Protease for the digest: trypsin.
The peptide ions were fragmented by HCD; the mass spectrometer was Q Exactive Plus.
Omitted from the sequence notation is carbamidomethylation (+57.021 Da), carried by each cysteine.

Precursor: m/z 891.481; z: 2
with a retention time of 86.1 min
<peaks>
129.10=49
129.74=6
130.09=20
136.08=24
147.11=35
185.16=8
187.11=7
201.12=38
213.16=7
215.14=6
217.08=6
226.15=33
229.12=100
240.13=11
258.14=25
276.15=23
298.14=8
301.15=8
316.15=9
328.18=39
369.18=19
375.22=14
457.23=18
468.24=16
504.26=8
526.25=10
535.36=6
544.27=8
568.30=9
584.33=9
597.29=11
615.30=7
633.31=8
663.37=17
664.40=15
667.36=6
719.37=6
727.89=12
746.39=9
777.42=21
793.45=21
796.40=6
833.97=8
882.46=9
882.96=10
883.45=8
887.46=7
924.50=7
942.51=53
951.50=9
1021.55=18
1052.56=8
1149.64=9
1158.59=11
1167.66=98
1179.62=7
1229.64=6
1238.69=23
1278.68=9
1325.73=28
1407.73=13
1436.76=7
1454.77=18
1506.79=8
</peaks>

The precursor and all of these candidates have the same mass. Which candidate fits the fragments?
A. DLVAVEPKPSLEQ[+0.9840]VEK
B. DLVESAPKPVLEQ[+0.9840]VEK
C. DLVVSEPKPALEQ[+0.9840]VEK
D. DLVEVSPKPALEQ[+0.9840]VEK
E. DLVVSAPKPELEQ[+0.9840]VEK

The answer is B, DLVESAPKPVLEQ[+0.9840]VEK.

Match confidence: 99%
Annotation:
mz,ion
147.11,y1
276.15,y2
375.22,y3
504.26,y4
633.31,y5
746.39,y6
942.51,y8
1167.66,y10
584.33,y10++
1238.69,y11
1325.73,y12
663.37,y12++
1454.77,y13
727.89,y13++
777.42,y14++
833.97,y15++
229.12,b2
328.18,b3
457.23,b4
544.27,b5
615.30,b6
1149.64,b11
1278.68,b12
1407.73,b13
1506.79,b14
129.10,y1-H2O
130.09,y1-NH3
258.14,y2-H2O
924.50,y8-H2O
1436.76,y13-H2O
719.37,y13-NH3++
526.25,b5-H2O
597.29,b6-H2O
201.12,a2
882.46,prec-H2O++
882.96,prec-NH3++
185.16,int(LV-CO)
213.16,int(LV)
217.08,int(ES)
226.15,int(PK)
298.14,int(VES-H2O)
316.15,int(VES)
535.36,int(PKPVL)
568.30,int(PVLEQ[+0.9840])
664.40,int(PKPVLE)
667.36,int(PVLEQ[+0.9840]V)